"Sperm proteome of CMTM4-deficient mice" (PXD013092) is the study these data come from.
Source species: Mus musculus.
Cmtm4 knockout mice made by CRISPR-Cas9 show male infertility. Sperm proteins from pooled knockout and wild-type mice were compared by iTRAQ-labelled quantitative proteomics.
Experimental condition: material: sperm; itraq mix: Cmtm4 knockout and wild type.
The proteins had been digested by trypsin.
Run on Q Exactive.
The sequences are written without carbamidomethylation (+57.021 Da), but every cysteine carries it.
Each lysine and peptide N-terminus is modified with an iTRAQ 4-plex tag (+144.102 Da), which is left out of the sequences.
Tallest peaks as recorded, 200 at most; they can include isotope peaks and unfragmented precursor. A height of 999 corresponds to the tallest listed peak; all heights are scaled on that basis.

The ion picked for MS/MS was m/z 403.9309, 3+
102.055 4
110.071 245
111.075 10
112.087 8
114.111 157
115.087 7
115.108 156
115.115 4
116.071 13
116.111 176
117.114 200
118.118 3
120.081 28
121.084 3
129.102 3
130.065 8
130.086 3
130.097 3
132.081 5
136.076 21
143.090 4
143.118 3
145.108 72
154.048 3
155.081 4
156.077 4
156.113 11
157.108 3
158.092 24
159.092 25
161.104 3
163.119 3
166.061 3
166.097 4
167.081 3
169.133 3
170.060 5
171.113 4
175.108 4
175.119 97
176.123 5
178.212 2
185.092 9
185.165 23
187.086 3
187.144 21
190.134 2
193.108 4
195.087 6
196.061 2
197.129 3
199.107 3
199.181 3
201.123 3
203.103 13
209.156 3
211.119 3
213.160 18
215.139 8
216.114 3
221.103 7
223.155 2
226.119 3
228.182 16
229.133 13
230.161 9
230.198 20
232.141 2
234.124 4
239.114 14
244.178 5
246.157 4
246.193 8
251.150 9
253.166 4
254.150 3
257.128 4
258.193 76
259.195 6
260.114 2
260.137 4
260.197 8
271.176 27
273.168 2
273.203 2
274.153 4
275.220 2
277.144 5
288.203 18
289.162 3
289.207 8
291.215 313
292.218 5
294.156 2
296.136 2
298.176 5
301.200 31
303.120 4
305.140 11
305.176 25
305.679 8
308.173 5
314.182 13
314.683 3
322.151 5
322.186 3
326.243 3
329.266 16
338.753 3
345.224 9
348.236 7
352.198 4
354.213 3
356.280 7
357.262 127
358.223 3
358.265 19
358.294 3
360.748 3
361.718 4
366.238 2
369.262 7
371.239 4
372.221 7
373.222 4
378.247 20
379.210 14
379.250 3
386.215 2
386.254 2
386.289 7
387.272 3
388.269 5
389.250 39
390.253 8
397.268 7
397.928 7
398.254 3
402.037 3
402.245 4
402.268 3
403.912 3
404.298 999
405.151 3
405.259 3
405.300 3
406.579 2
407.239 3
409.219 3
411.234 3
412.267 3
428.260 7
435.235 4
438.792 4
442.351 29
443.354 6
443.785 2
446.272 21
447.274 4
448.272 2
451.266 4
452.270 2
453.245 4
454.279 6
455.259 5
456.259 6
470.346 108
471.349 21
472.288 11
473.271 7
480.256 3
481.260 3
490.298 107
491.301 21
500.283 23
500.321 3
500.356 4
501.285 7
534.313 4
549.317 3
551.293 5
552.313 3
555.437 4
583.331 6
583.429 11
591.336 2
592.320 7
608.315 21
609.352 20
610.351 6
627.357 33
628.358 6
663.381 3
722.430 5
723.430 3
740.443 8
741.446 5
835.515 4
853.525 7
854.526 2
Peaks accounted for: 175.119 is y1 +R; 288.203 is y2 +I; 389.250 is y3 +T; 490.298 is y4 +T; 627.357 is y5 +H; 314.182 is y5 2+; 740.443 is y6 +L; 853.525 is y7 +L; 258.193 is b1 +L; 357.262 is b2 +V; 470.346 is b3 +L; 583.429 is b4 +L; 360.748 is b5 2+ +H; 157.108 is y1-H2O; 158.092 is y1-NH3; 271.176 is y2-NH3; 371.239 is y3-H2O; 372.221 is y3-NH3; 472.288 is y4-H2O; 473.271 is y4-NH3; 609.352 is y5-H2O; 305.176 is y5-H2O 2+; 722.430 is y6-H2O; 361.718 is y6-H2O 2+; 835.515 is y7-H2O; 402.268 is b6-H2O 2+; 230.198 is a1; 329.266 is a2; 442.351 is a3; 555.437 is a4; 397.928 is p-H2O 3+; 398.254 is p-NH3 3+; 175.108 is internal TT-CO; 185.092 is internal TT-H2O; 185.165 is internal VL-CO; 187.144 is internal TI-CO; 197.129 is internal TI-H2O; 203.103 is internal TT; 211.119 is internal HT-CO; 213.160 is internal VL; 215.139 is internal TI; 221.103 is internal HT-H2O; 223.155 is internal LH-CO; 239.114 is internal HT; 251.150 is internal LH; 326.243 is internal VLL; 352.198 is internal LHT; 453.245 is internal LHTT; 110.071 is imm H; 112.087 is imm R-NH3; 145.108 is whole tag; 114.111 is tag reporter; 115.108 is tag reporter; 115.115 is tag reporter; 116.111 is tag reporter; 117.114 is tag reporter; 111.075 is imm H 13C; 118.118 is tag reporter 13C; 176.123 is y1 13C; 259.195 is b1 13C; 289.207 is y2 13C; 305.679 is y5-H2O 2+ 13C; 314.683 is y5 2+ 13C; 358.265 is b2 13C; 390.253 is y3 13C; 443.354 is a3 13C; 471.349 is b3 13C; 491.301 is y4 13C; 610.351 is y5-H2O 13C; 628.358 is y5 13C; 723.430 is y6-H2O 13C; 741.446 is y6 13C; 854.526 is y7 13C
Sequence: LVLLHTTIR
Confidence in the match: confident, 99%
Chemical formula: C53[13C]3H100N15[15N]O13 | Bonds covered: 8 of 8 | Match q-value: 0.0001 | From protein: Maestro heat-like repeat-containing protein family member 1 (Mroh1, E0CZ22) | Neutral mass: 1208.771 Da | Order taken from the database: none